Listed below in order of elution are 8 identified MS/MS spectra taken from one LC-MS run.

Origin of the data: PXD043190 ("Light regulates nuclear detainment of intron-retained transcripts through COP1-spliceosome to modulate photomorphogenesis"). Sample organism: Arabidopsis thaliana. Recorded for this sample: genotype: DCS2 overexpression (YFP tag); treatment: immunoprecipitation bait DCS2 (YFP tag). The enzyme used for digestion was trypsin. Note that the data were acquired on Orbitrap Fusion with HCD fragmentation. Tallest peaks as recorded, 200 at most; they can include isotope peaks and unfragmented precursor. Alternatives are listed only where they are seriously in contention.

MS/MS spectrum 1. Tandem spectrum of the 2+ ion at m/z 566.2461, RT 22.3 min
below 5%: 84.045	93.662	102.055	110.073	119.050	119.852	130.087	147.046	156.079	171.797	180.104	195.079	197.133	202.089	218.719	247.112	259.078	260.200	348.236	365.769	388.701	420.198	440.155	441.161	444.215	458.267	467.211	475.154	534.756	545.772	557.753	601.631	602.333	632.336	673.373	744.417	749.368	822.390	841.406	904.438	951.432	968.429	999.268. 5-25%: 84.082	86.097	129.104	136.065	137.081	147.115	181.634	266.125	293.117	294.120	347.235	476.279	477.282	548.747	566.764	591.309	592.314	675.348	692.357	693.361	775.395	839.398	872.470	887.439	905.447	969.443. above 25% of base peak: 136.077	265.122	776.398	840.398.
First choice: YEM[Oxidation]TDESLK
Match probability: 0.99
From protein: Elongation factor 2 (LOS1, Q9ASR1)
Peaks accounted for:
mz,ion
84.045,E-H2O immonium
84.082,K-NH3 immonium
86.097,L/I immonium
102.055,E immonium
129.104,y1-H2O
130.087,y1-NH3
136.077,Y immonium
137.081,Y immonium iso1
147.115,y1
260.200,y2
265.122,a2
266.125,a2 iso1
293.117,b2
294.120,b2 iso1
347.235,y3
348.236,y3 iso1
420.198,y7++
440.155,b3
458.267,y4-H2O
476.279,y4
591.309,y5
692.357,y6
775.395,y7-CH4SO
839.398,y7
904.438,y8-CH4SO
968.429,y8

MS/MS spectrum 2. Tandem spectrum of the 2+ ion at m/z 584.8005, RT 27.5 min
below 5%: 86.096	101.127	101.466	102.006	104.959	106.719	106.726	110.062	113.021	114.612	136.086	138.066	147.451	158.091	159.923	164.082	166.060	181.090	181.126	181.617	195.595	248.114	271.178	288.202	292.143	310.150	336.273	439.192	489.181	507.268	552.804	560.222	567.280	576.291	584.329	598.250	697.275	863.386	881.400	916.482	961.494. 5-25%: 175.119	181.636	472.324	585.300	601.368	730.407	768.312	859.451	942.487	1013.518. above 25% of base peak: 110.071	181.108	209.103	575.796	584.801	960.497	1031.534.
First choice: HATEEEAILR
Match probability: 0.99
Peaks accounted for:
mz,ion
86.096,L/I immonium
110.071,H immonium
158.091,y1-NH3
175.119,y1
181.108,a2
209.103,b2
271.178,y2-NH3
288.202,y2
292.143,b3-H2O
310.150,b3
439.192,b4
472.324,y4
489.181,int TEEE
507.268,y9-H2O++
575.796,precursor-H2O++
584.801,precursor++
585.300,precursor++ iso1
601.368,y5
697.275,b6
730.407,y6
768.312,b7
859.451,y7
863.386,b8-H2O
881.400,b8
942.487,y8-H2O
960.497,y8
961.494,y8 iso1
1013.518,y9-H2O
1031.534,y9

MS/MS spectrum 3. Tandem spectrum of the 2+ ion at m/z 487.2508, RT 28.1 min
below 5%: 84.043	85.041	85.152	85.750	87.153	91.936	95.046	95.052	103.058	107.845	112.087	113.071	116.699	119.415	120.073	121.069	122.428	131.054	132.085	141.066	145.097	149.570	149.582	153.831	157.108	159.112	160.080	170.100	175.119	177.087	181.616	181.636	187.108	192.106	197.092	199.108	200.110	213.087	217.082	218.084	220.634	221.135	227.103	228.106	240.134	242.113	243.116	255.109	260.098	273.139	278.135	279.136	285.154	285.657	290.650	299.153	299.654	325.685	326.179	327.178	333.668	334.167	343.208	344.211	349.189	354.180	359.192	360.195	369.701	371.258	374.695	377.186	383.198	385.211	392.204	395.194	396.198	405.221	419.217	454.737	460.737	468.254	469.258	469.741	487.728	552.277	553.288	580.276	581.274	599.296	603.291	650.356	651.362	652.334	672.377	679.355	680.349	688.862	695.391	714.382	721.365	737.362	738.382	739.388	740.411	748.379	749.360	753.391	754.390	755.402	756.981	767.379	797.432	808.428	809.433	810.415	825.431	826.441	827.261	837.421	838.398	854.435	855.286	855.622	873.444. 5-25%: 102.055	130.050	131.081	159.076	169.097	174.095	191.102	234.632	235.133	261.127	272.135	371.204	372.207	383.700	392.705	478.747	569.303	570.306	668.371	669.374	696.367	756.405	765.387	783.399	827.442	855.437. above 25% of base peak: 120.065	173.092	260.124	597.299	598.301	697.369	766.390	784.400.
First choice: RDVPEVSAT
Match probability: 0.99
From protein: DEAD-box ATP-dependent RNA helicase 35 (RH35, Q9LU46)
Peaks accounted for:
mz,ion
84.043,E-H2O immonium
102.055,y1-H2O
103.058,y1-H2O iso1
112.087,R-NH3 immonium
120.065,y1
121.069,y1 iso1
131.081,int SA-CO
132.085,int SA-CO iso1
141.066,int SA-H2O
159.076,int SA
159.112,int VS-CO
160.080,int SA iso1
169.097,int VS-H2O
170.100,int VS-H2O iso1
173.092,y2-H2O
174.095,y2-H2O iso1
187.108,int VS
191.102,y2
192.106,y2 iso1
199.108,int PE-CO
200.110,int PE-CO iso1
227.103,int PE
228.106,int PE iso1
234.632,b4++
255.109,b2-NH3
260.124,y3-H2O
261.127,y3-H2O iso1
272.135,b2
273.139,b2 iso1
278.135,y3
299.153,b5++
343.208,a3
354.180,b3-NH3
359.192,y4-H2O
360.195,y4-H2O iso1
371.204,b3
383.198,b7-H2O++
392.204,b7++
468.254,b4
569.303,a5
580.276,b5-NH3
597.299,b5
668.371,a6
696.367,b6
755.402,a7
765.387,b7-H2O
783.399,b7
826.441,a8
854.435,b8

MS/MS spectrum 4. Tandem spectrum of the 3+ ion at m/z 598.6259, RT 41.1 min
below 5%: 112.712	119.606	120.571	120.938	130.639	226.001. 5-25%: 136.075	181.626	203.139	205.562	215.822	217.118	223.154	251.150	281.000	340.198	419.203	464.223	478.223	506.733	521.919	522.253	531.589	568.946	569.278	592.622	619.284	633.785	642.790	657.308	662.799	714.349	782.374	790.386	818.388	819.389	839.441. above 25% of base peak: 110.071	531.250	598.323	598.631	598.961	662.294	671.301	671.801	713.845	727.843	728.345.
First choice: RFDAEQAHGANSGIHIA
Match probability: 0.99
Peaks accounted for:
mz,ion
110.071,H immonium
203.139,y2
223.154,int IH-CO
251.150,int IH
340.198,y3
419.203,b3
478.223,b8++
506.733,b9++
592.622,precursor-H2O+++
598.631,precursor+++
598.961,precursor+++ iso1
619.284,b5
633.785,b12-H2O++
642.790,b12++
662.294,b13-H2O++
662.799,b13-H2O++ iso1
671.301,b13++
671.801,b13++ iso1
727.843,b14++
728.345,b14++ iso1
790.386,a7
818.388,b7
819.389,b7 iso1
839.441,y9

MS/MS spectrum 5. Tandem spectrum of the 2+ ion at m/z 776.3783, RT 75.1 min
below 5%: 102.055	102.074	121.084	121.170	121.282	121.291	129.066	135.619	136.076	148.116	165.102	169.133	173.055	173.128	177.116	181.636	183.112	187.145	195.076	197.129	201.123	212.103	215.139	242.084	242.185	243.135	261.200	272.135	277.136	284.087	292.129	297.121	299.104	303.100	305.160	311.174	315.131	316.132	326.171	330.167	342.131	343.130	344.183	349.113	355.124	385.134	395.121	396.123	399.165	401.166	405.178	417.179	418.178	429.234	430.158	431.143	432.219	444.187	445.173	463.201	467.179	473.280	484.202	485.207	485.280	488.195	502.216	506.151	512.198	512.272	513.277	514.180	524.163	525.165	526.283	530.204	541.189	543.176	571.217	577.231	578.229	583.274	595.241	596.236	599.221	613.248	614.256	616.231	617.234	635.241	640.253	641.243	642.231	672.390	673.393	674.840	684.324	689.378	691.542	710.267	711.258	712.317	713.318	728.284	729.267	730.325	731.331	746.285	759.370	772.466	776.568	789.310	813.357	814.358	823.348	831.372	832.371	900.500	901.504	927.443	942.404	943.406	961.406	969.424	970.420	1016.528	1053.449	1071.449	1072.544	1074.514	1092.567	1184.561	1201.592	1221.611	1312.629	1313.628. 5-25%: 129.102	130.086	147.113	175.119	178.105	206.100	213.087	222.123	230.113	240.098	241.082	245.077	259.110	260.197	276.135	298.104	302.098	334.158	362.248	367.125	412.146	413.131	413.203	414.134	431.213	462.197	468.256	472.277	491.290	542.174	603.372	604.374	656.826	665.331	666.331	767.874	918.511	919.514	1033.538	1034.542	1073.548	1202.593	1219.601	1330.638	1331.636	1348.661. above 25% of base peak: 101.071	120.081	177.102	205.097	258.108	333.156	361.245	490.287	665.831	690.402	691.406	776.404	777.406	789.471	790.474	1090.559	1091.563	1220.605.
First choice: GFQEGDEVSLETLK
Match probability: 0.99
From protein: Large ribosomal subunit protein uL15c (RPL15, P25873)
Peaks accounted for:
mz,ion
101.071,Q immonium
102.055,E immonium
102.074,Q immonium iso1
120.081,F immonium
121.084,F immonium iso1
129.102,y1-H2O
130.086,y1-NH3
147.113,y1
148.116,y1 iso1
173.055,int GD
173.128,int SL-CO
177.102,a2
178.105,a2 iso1
183.112,int SL-H2O
187.145,int TL-CO
197.129,int TL-H2O
201.123,int SL
205.097,b2
206.100,b2 iso1
215.139,int TL
230.113,int QE-CO
240.098,int QE-H2O
242.185,y2-H2O
243.135,int LE
245.077,int DE
258.108,int QE
259.110,int QE iso1
260.197,y2
261.200,y2 iso1
276.135,int FQ
277.136,int FQ iso1
284.087,int EGD-H2O
297.121,int QEG-H2O
302.098,int EGD
303.100,int EGD iso1
305.160,a3
315.131,int QEG
316.132,int QEG iso1
326.171,int LET-H2O
330.167,int SLE
333.156,b3
334.158,b3 iso1
344.183,int LET
361.245,y3
362.248,y3 iso1
401.166,int GDEV
405.178,int FQE
429.234,int EVSL
430.158,int QEGD
431.143,int EGDE
431.213,int SLET
432.219,int SLET iso1
444.187,b4-H2O
445.173,b4-NH3
462.197,b4
463.201,b4 iso1
472.277,y4-H2O
473.280,y4-H2O iso1
490.287,y4
491.290,y4 iso1
603.372,y5
604.374,y5 iso1
616.231,b6-H2O
665.331,y12-H2O++
672.390,y6-H2O
690.402,y6
691.406,y6 iso1
767.874,precursor-NH3++
789.471,y7
900.500,y8-H2O
901.504,y8-H2O iso1
918.511,y8
1033.538,y9
1072.544,y10-H2O
1090.559,y10
1201.592,y11-H2O
1219.601,y11
1330.638,y12-NH3

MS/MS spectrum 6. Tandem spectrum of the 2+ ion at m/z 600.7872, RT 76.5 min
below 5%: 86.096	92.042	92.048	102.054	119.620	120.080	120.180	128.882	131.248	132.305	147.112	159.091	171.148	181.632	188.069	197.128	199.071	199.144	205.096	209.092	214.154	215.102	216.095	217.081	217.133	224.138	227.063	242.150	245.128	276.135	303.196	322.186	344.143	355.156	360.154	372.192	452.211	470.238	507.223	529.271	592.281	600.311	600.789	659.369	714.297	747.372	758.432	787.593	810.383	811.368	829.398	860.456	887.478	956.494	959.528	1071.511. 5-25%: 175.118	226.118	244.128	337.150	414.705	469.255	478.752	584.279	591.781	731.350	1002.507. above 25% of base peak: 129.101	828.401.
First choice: EDKPFDFFR
Match probability: 0.99
Peaks accounted for:
mz,ion
102.054,a1
120.080,F immonium
175.118,y1
217.081,a2
217.133,int PF-CO
227.063,b2-H2O
244.128,int DK
245.128,int PF
322.186,y2
355.156,b3-H2O
360.154,int PFD
414.705,y6++
452.211,b4-H2O
469.255,y3
470.238,y7-NH3++
478.752,y7++
507.223,int PFDF
584.279,y4
591.781,precursor-H2O++
592.281,precursor-H2O++ iso1
600.789,precursor++
731.350,y5
810.383,y6-H2O
811.368,y6-NH3
828.401,y6
829.398,y6 iso1
956.494,y7

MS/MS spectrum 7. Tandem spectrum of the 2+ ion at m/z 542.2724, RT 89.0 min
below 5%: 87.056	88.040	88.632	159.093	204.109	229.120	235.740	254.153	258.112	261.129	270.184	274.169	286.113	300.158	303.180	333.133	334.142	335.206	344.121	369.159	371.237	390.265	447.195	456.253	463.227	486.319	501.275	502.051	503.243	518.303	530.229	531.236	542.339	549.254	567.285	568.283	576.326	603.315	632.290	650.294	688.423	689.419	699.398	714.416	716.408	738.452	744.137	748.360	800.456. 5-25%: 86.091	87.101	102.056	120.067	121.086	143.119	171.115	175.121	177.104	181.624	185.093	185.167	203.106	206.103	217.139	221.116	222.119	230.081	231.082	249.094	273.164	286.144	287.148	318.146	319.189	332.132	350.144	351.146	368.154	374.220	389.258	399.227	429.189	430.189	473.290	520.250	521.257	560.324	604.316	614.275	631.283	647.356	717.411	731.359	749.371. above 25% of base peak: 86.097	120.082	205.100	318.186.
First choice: FGIVEGLM[Oxidation]TT
Match probability: 0.99
Peaks accounted for:
mz,ion
86.097,L/I immonium
87.101,L/I immonium iso1
102.056,y1-H2O
120.067,y1
120.082,F immonium
121.086,F immonium iso1
143.119,int GI-CO
171.115,int GI
177.104,a2
203.106,y2-H2O
204.109,y2-H2O iso1
205.100,b2
206.103,b2 iso1
221.116,y2
222.119,y2 iso1
229.120,int VE
231.082,int M[Oxidation]T-H2O
249.094,int M[Oxidation]T
261.129,int LM[Oxidation]
270.184,int GIV
286.144,int VEG
300.158,int EGL
318.186,b3
350.144,y3-H2O
351.146,y3-H2O iso1
368.154,y3
369.159,y3 iso1
399.227,int GIVE
447.195,int EGLM[Oxidation]
463.227,y4-H2O
520.250,y5-H2O
716.408,b7
748.360,y7-H2O

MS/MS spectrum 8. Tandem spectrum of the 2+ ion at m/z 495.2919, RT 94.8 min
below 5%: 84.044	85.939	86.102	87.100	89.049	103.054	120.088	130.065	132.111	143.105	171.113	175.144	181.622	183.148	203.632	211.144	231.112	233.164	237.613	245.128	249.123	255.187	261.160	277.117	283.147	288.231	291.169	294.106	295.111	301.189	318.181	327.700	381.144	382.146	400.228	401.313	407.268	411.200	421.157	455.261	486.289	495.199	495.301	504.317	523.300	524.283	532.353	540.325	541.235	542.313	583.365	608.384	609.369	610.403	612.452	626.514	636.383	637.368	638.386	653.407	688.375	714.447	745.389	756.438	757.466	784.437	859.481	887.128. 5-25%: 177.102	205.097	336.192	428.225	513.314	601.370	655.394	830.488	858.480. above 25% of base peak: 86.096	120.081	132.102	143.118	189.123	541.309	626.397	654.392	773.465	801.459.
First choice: RAAEILFGL
Match probability: 0.99
From protein: ABC transporter F family member 1 (ABCF1, Q9FJH6)
Peaks accounted for:
mz,ion
84.044,E-H2O immonium
86.096,L/I immonium
87.100,L/I immonium iso1
120.081,F immonium
132.102,y1
171.113,y2-H2O
177.102,int FG-CO
189.123,y2
205.097,int FG
233.164,int LF-CO
261.160,int LF
318.181,y3-H2O
327.700,b6++
336.192,y3
400.228,a4
411.200,b4-NH3
428.225,b4
486.289,precursor-H2O++
513.314,a5
523.300,b5-H2O
524.283,b5-NH3
541.309,b5
542.313,b5 iso1
626.397,a6
636.383,b6-H2O
637.368,b6-NH3
654.392,b6
655.394,b6 iso1
773.465,a7
784.437,b7-NH3
801.459,b7
830.488,a8
858.480,b8
859.481,b8 iso1